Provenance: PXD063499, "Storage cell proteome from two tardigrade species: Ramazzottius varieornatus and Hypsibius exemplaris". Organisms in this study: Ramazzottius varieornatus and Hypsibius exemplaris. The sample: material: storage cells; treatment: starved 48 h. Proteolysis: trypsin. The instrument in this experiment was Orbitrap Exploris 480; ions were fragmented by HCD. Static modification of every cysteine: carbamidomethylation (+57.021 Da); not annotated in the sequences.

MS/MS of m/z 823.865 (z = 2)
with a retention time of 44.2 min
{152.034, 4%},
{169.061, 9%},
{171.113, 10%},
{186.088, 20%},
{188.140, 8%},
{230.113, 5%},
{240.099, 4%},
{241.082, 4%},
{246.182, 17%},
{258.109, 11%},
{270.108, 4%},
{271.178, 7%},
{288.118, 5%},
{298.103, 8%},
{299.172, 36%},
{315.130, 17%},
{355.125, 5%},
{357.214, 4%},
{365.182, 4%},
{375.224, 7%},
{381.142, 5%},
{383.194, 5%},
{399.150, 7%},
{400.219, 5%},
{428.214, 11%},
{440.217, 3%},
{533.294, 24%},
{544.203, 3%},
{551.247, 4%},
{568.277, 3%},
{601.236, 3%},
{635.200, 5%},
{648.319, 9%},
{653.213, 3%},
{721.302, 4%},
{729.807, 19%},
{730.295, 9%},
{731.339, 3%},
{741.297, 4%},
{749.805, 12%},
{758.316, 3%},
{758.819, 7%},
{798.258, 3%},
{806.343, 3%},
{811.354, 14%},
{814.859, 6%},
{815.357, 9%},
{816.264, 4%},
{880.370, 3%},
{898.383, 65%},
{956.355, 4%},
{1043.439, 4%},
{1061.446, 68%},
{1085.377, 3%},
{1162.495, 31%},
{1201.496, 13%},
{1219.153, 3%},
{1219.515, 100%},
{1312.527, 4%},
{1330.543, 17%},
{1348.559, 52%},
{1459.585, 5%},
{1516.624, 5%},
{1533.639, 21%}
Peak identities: 246.182 (y2), 375.224 (y3), 533.294 (y5), 648.319 (y6), 811.354 (y7), 898.383 (y8), 1061.446 (y9), 1162.495 (y10), 1219.515 (y11), 1348.559 (y12), 1533.639 (y14), 171.113 (b2), 299.172 (b3), 428.214 (b4), 357.214 (y3-H2O), 880.370 (y8-H2O), 1043.439 (y9-H2O), 1201.496 (y11-H2O), 1330.543 (y12-H2O), 1459.585 (y13-NH3), 729.807 (y13-H2O²⁺), 730.295 (y13-NH3²⁺), 1516.624 (y14-NH3), 758.316 (y14-H2O²⁺), 568.277 (b6-H2O), 731.339 (b7-H2O), 271.178 (a3), 400.219 (a4), 814.859 (precursor-H2O²⁺), 815.357 (precursor-NH3²⁺), 186.088 (internal GQ), 230.113 (internal QE-CO), 240.099 (internal QE-H2O), 258.109 (internal QE), 270.108 (internal EGT-H2O), 288.118 (internal EGT), 315.130 (internal GQE)
Peptide: IGQEGTYSM(diox)DGTEVK
ID confidence: 90%
Alternatives: none in contention
Order taken from the database: G11-T12, V14-K15